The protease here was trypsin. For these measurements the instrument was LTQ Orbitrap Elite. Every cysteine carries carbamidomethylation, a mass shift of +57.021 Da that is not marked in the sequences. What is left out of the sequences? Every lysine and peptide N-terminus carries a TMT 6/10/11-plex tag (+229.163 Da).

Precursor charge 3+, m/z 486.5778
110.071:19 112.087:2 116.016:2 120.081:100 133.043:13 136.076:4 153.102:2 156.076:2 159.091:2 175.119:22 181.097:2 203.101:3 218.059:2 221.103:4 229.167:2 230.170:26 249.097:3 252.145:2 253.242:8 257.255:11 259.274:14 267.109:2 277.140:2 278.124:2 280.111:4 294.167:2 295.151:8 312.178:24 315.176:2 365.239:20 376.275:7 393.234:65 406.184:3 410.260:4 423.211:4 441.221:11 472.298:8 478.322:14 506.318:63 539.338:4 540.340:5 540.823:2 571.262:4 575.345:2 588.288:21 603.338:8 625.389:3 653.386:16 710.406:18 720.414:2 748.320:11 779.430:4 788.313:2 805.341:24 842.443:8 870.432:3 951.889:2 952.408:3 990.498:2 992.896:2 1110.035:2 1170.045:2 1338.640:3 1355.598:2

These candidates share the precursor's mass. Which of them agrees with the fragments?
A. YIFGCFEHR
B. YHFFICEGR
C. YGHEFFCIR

Which one? A, YIFGCFEHR. Matching b and y ions: 12 for A, 3 for B and 2 for C.

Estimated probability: 99%
Ions assigned: imm F = 120.081; b1 = 393.234; b2 = 506.318; whole tag = 230.170; y6 = 805.341; y2 = 312.178; y1 = 175.119; y4 = 588.288; a1 = 365.239; imm H = 110.071; b4 = 710.406; b3 = 653.386; a2 = 478.322; imm C(cam) = 133.043; y5 = 748.320; y3 = 441.221; a5 = 842.443; y2-NH3 = 295.151; y3-H2O = 423.211; imm Y = 136.076; y4-NH3 = 571.262; a3 = 625.389; internal EH-H2O = 249.097; b5 = 870.432; y7 = 952.408; internal EH = 267.109; y2-H2O = 294.167; internal GC = 218.059; y6-NH3 = 788.313; imm R-NH3 = 112.087